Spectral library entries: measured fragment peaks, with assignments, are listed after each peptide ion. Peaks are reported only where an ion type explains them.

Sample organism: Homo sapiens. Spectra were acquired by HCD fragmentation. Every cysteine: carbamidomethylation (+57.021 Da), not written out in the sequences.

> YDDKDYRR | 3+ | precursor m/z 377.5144
[
(136.077 100.0) imm Y
(175.120 35.8) y1
(247.647 80.2) y3++
(305.161 8.4) y4++
(359.160 6.9) internal DDK
(369.209 14.4) y5++
(426.724 12.8) y6++
(478.705 7.4) b7++
(484.240 11.6) y7++
(565.769 10.1) precursor++
]
Match confidence: very strong, 99%